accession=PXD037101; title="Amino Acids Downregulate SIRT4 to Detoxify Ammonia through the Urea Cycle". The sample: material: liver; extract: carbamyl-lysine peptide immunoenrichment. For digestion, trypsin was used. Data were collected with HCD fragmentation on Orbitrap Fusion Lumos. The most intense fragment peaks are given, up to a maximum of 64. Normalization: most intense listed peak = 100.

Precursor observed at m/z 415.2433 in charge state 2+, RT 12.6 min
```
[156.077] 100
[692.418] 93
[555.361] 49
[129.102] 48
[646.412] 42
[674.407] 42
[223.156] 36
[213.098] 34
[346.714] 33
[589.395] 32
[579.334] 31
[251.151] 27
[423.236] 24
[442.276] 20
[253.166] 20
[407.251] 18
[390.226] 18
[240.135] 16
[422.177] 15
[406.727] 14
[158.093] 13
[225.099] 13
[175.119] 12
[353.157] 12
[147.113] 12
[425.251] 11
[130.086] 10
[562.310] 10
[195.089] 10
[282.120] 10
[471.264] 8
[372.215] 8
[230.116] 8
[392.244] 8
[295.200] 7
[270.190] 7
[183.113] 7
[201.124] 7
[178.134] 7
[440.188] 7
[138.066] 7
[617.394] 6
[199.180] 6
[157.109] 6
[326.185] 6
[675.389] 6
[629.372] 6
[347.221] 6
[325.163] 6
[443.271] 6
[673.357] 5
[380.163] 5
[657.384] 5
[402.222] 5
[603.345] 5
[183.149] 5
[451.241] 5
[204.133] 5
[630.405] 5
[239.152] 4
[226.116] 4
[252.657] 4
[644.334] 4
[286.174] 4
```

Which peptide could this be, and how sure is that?
HLRPLGH
P(correct): 99%
Also possible: none close

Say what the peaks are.
138.066: y1-H2O, 156.077: y1, 195.089: y2-H2O, 213.098: y2, 223.156: a2, 251.151: b2, 252.657: b4 2+, 270.190: internal LR, 326.185: y3, 346.714: y6 2+, 390.226: b3-NH3, 406.727: p-NH3 2+, 407.251: b3, 423.236: y4, 562.310: y5-NH3, 579.334: y5, 589.395: a5, 617.394: b5, 646.412: a6, 657.384: b6-NH3, 674.407: b6, 675.389: y6-NH3, 692.418: y6

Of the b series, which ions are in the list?
b2, b3, b4, b5 and b6.

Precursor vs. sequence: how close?
The theoretical value, m/z 415.2432, yields a relative error of +0.2 ppm.